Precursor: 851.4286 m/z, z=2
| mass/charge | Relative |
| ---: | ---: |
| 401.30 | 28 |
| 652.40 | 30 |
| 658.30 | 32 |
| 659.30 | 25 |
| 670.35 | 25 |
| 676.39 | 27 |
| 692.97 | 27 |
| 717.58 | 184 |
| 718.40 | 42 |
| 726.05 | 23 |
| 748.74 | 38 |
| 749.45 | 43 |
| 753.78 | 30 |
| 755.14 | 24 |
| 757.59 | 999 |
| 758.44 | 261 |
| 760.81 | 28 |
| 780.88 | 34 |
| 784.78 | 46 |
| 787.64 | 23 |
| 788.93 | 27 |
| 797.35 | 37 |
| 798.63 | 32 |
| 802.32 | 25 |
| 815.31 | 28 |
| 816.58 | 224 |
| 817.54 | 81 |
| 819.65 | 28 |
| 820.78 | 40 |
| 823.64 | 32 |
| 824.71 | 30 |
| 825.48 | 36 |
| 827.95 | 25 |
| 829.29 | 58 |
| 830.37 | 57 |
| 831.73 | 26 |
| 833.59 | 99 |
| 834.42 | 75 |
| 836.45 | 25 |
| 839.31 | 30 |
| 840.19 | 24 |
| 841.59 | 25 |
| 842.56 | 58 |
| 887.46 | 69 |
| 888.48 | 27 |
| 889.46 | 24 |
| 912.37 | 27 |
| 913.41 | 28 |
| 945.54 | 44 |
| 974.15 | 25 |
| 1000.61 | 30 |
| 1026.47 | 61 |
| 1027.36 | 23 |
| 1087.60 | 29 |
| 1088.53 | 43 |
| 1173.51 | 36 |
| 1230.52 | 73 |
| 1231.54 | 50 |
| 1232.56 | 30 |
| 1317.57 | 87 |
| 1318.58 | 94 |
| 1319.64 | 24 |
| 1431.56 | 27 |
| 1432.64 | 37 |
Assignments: y7 = 749.45, y8 +Y = 912.37, y9 +N = 1026.47, y10 +F = 1173.51, y11 +G = 1230.52, y12 +S = 1317.57, y14²⁺ +PV = 757.59, b7 = 676.39, b7-H2O = 658.30, y9 13C = 1027.36, y11 13C = 1231.54
Ranked matches:
1) GMPVSGFNYSTSTLLK 0.90
PTMs: none
Precursor mass error: -1.0 ppm
Protein match: Glucose-6-phosphate isomerase (KP509_23G051400, A0A8T2RZS7)
Protein positions: 531-546
Species: Ceratopteris richardii
Measured neutral mass: 1700.843 Da
Stretches of unproven order: G1-M2, P3-V4, S10-K16

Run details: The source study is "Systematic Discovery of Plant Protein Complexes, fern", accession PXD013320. The sample was prepared from Ceratopteris richardii. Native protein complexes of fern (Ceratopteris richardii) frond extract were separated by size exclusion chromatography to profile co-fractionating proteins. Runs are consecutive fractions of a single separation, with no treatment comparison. Recorded for this sample: run type: fraction series; material: frond extract; extract: native extract, size exclusion chromatography. Proteolytic enzyme: trypsin. Acquired on Orbitrap Fusion. Fragment masses are of low resolution, good to about 0.5 m/z.